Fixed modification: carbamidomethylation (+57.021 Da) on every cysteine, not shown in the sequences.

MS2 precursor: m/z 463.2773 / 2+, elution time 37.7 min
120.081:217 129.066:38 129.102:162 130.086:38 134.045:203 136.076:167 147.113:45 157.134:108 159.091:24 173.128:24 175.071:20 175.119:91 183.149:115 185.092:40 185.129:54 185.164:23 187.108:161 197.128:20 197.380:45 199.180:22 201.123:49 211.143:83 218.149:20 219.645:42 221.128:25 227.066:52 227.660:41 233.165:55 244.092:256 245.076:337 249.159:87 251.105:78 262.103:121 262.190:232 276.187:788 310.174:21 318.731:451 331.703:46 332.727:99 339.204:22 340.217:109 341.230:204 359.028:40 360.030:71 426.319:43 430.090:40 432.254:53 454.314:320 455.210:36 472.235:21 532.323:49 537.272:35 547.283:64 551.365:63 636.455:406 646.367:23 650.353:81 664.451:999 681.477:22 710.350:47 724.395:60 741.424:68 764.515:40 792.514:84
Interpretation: ALRLPLQD, very high
Modified residues: none
Calculated monoisotopic mass: 924.5393 Da
Precursor error: +0.8 ppm
Cleavages seen: 6 of 7
Neutral mass: 924.540 Da
Specificity: one end was not made by the enzyme
Residues the ladder does not order: A1-L2
Labelled peaks: 134.045 = y1 +D | 262.103 = y2 +Q | 472.235 = y4 +PL | 741.424 = y6 +RL | 185.129 = b2 +AL | 341.230 = b3 +R | 454.314 = b4 +L | 227.660 = b4(2+) | 551.365 = b5 +P | 276.187 = b5(2+) | 664.451 = b6 +L | 332.727 = b6(2+) | 792.514 = b7 +Q | 244.092 = y2-H2O | 245.076 = y2-NH3 | 455.210 = y4-NH3 | 724.395 = y6-NH3 | 157.134 = a2 | 426.319 = a4 | 636.455 = a6 | 764.515 = a7 | 183.149 = internal LP-CO | 211.143 = internal LP | 339.204 = internal PLQ

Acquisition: The digesting enzyme was trypsin. Acquired with HCD fragmentation.